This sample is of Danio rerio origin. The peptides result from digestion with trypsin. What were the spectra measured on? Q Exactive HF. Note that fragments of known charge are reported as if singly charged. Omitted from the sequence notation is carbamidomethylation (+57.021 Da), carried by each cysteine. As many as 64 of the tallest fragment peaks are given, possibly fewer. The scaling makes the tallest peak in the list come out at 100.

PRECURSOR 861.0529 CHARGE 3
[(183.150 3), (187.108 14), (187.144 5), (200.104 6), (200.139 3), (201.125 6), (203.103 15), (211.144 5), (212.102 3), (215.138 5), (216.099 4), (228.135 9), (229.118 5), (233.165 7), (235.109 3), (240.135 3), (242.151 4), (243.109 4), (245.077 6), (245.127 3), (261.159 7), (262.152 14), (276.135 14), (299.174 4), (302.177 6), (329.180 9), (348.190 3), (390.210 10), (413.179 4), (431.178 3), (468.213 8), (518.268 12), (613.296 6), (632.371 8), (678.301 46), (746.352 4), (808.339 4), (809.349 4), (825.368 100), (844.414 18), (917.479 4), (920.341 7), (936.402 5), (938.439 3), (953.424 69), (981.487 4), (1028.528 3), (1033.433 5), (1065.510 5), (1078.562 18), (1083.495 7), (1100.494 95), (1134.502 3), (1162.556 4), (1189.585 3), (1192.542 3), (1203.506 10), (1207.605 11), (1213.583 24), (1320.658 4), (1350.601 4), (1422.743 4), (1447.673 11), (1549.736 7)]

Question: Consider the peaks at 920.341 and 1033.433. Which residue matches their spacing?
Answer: The peaks are 113.092 apart, matching leucine or isoleucine (L/I) with residue mass 113.084.

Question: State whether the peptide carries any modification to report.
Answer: No modifications to list.

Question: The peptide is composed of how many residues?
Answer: Peptide length = 21 residues.

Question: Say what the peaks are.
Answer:
- 262.152: y2
- 390.210: y3
- 518.268: y4
- 678.301: y5
- 825.368: y6
- 953.424: y7
- 1100.494: y8
- 1213.583: y9
- 1447.673: y11
- 187.108: b2
- 431.178: b4
- 920.341: b8
- 1033.433: b9
- 245.127: y2-NH3
- 808.339: y6-NH3
- 936.402: y7-NH3
- 468.213: y7-H2O 2+
- 1203.506: b11-H2O
- 187.144: int. LT-CO
- 215.138: int. LT
- 216.099: int. QS
- 233.165: int. FL-CO
- 235.109: int. SF
- 242.151: int. QL
- 243.109: int. NQ
- 245.077: int. DE
- 261.159: int. FL
- 276.135: int. FQ
- 348.190: int. SFL

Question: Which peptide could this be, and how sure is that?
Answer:
* SVDESCNQLTSFLFQFCQQSR [near certain, 99%]